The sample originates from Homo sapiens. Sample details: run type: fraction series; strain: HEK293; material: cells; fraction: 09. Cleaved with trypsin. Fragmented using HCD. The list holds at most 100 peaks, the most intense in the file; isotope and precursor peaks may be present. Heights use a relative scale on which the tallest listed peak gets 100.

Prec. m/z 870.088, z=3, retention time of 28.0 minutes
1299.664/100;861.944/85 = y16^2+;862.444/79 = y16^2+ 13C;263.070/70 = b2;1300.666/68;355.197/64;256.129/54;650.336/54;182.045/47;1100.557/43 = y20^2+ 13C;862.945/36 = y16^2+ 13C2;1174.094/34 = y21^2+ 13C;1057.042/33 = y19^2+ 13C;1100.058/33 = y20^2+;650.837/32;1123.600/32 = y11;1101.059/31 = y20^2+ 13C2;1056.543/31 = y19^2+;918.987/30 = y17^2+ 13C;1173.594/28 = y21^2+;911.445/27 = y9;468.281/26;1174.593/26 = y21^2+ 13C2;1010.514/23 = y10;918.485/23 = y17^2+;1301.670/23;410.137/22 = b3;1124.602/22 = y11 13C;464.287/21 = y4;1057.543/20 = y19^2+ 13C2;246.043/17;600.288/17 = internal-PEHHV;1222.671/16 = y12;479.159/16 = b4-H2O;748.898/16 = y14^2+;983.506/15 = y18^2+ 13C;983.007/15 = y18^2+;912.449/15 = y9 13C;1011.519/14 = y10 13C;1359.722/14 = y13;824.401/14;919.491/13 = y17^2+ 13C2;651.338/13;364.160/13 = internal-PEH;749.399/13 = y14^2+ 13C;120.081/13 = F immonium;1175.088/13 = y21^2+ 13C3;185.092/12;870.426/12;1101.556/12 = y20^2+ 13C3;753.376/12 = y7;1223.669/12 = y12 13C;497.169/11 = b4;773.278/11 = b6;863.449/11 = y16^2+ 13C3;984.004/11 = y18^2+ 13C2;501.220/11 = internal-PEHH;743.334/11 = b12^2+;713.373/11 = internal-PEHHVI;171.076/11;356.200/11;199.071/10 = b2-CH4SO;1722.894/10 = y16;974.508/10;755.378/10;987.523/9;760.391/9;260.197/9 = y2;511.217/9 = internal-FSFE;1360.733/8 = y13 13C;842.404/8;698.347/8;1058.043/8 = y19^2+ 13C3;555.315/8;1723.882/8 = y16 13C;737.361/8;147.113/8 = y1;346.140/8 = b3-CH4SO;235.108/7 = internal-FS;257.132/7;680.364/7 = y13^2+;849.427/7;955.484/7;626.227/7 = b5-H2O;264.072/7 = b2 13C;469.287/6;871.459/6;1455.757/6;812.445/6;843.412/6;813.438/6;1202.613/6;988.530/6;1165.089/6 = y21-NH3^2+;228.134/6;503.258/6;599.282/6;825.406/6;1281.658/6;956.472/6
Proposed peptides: {"DM[+15.9949]FSFEIPEHHVIVSASSDGFIK": 0.99}
Modifications: oxidation on M2
Molecular formula: C118H174N28O37S
Cleavages seen: 16 of 22
Organism: Homo sapiens